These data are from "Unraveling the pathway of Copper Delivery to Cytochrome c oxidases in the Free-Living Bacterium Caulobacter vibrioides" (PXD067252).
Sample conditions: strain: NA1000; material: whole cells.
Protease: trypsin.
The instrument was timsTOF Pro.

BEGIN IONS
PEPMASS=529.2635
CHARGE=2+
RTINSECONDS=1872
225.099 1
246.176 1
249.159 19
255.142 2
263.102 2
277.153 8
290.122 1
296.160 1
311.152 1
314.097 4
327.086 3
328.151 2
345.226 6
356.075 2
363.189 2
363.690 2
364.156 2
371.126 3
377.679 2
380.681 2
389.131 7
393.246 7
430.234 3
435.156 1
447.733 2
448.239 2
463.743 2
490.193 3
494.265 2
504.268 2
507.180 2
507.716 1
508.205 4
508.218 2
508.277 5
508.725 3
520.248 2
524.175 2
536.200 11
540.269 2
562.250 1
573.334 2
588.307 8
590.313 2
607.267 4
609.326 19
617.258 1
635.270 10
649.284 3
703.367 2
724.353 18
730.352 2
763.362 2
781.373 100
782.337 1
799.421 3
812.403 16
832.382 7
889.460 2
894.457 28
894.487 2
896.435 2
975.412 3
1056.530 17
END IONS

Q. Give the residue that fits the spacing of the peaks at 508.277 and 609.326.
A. The peaks are 101.049 apart, matching threonine (T) with residue mass 101.048.

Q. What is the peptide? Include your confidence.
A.
* YLGDTDFVK, 0.99

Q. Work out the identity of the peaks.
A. 781.373 = y7; 894.457 = y8; 249.159 = a2; 609.326 = y5; 724.353 = y6; 277.153 = b2; 389.131 = internal GDTD; 393.246 = y3; 508.277 = y4; 263.102 = internal DF; 447.733 = y8++; 763.362 = y7-H2O; 296.160 = y5-H2O++

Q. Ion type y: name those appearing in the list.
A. y3, y4, y5, y6, y7 and y8.

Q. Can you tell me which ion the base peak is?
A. The m/z 781.373 peak is y7, meaning the last 7 residues (GDTDFVK), charge 1+.

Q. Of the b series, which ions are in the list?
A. b2.